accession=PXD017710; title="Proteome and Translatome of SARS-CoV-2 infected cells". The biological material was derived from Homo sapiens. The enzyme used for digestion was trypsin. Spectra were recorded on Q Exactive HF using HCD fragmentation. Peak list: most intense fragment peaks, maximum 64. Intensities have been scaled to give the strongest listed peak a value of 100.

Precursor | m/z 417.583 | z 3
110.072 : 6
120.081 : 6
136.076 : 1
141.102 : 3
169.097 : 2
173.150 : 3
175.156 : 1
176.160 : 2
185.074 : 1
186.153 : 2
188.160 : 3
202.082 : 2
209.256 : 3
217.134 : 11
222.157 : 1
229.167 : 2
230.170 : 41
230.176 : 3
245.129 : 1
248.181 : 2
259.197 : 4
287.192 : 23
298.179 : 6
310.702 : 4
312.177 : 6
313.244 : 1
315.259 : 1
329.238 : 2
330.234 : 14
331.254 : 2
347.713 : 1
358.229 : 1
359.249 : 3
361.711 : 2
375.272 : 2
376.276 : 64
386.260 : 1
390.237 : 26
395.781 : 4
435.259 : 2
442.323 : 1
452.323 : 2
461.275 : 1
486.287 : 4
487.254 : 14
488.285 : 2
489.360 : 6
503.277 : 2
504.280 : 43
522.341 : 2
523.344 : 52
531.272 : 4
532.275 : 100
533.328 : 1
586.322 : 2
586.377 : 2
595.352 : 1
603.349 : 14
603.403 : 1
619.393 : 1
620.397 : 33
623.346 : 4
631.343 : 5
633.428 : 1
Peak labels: y1 +K[TMT6plex] = 376.276 | y2 +F = 523.344 | y3 +P = 620.397 | y3 2+ = 310.702 | b1 +[TMT6plex]-G = 287.192 | b3 +MN = 532.275 | b4 +V = 631.343 | y1-NH3 = 359.249 | a1 = 259.197 | a2 = 390.237 | a3 = 504.280 | a4 = 603.349 | int. PF-CO = 217.134 | int. PF = 245.129 | Imm-F = 120.081 | intact tag = 230.170
First choice: [TMT6plex]-GMNVPFK[TMT6plex], probability 90%
Modified residues: a TMT 6/10/11-plex tag on the N-terminus and a TMT 6/10/11-plex tag on K7
Formula: C52[13C]8H97N11[15N]2O13S
Calculated monoisotopic mass: 1249.7259 Da
Explained intensity: 76%
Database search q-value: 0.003
Species: Homo sapiens
Order taken from the database: M2-N3